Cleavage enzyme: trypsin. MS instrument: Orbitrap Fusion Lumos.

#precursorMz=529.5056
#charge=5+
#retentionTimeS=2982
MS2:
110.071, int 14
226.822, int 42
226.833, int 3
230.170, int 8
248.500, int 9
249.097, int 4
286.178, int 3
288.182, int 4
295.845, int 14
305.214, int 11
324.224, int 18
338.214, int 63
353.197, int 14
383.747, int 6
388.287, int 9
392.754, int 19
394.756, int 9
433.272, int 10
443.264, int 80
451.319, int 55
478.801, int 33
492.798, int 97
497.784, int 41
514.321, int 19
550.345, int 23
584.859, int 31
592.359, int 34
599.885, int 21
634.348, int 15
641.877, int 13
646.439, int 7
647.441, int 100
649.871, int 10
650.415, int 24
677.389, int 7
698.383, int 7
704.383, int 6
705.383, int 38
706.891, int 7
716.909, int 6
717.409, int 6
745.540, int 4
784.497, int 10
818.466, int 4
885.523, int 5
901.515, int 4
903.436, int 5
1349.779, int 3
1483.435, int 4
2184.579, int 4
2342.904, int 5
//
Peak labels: y1 +K(tmtpro) at 451.319, y3 +PV at 647.441, y3^2+ at 324.224, y4 +H at 784.497, y4^2+ at 392.754, y8^2+ at 592.359, b2^2+ +(tmtpro)-RN at 288.182, b3-18 at 704.383, b5-64 at 885.523, H immonium at 110.071, intact tag at 305.214
Proposed peptide: (tmtpro)-RNM(ox)INVALNNGTLQHPVK(tmtpro) (high)
Chemical formula: C102[13C]14H197N31[15N]4O32S
Precursor error: -0.7 ppm
Matched intensity: 28%
Bond coverage: 5 of 17
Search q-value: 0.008
Observed mass: 2642.492 Da